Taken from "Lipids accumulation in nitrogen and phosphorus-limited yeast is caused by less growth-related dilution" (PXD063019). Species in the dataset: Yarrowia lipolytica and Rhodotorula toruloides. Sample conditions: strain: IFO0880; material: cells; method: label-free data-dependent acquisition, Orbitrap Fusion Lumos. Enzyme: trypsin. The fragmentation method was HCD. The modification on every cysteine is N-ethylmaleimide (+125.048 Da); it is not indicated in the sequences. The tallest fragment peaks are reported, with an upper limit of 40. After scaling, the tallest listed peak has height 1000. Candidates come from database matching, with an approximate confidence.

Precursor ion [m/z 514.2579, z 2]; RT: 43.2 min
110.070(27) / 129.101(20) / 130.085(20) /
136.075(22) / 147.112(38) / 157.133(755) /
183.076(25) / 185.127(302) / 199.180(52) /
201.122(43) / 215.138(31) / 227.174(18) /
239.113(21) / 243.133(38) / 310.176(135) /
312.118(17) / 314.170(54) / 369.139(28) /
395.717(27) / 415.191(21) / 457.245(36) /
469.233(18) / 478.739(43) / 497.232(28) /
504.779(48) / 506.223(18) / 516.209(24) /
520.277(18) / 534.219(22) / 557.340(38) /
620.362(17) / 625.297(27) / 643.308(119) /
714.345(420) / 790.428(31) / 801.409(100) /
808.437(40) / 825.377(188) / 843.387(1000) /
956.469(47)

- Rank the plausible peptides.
  ALEAEGFYK - 99%

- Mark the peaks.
  m/z 129.101: y1-18
m/z 130.085: y1-17
m/z 136.075: imm(Y)
m/z 147.112: y1
m/z 157.133: a2
m/z 185.127: b2
m/z 215.138: internal LE-28
m/z 243.133: internal LE
m/z 310.176: y2
m/z 314.170: b3
m/z 457.245: y3
m/z 478.739: y8^2
m/z 625.297: y5-18
m/z 643.308: y5
m/z 714.345: y6
m/z 825.377: y7-18
m/z 843.387: y7
m/z 956.469: y8

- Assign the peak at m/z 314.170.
  Ion b3 is the peak at m/z 314.170: the first 3 residues (ALE), charge 1+.

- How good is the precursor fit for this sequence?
  The error is -0.9 ppm relative to the theoretical m/z of 514.2584.